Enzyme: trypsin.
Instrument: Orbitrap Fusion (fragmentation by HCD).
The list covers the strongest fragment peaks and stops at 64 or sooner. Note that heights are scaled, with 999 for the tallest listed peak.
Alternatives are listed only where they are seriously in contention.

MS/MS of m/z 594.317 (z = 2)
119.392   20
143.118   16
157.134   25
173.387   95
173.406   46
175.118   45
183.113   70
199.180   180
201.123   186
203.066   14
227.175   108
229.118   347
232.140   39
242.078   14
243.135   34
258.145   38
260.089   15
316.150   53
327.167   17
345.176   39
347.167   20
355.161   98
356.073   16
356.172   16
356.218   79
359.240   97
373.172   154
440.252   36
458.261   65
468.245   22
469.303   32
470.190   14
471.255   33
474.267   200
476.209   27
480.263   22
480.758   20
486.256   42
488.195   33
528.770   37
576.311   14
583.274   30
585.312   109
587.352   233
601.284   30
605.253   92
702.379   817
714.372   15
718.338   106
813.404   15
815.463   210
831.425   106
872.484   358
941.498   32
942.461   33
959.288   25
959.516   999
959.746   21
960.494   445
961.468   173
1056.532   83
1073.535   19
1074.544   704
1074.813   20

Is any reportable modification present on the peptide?
Modifications to report: none.

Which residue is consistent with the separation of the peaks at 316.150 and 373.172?
Here the gap is 57.022, a match for glycine (G) with its residue mass of 57.021.

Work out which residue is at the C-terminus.
R (arginine).

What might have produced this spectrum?
  IDSGLDIDALR, firm, 99%

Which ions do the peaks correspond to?
y1 = 175.118, a2 = 201.123, internal-DS = 203.066, b2 = 229.118, internal-DSG-H2O = 242.078, internal-SGL = 258.145, internal-DSG = 260.089, b3 = 316.150, a4 = 345.176, b4-H2O = 355.161, y3 = 359.240, b4 = 373.172, a5 = 458.261, b5-H2O = 468.245, y9-H2O(2+) = 471.255, y4 = 474.267, y9(2+) = 480.263, b5 = 486.256, y10-H2O(2+) = 528.770, b6-H2O = 583.274, prec-H2O(2+) = 585.312, y5 = 587.352, b6 = 601.284, y6 = 702.379, b7 = 714.372, y7 = 815.463, y8 = 872.484, y9-H2O = 941.498, y9 = 959.516, y10-H2O = 1056.532, y10 = 1074.544

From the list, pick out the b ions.
b2, b3, b4, b5, b6 and b7.

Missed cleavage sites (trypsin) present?
No site was missed.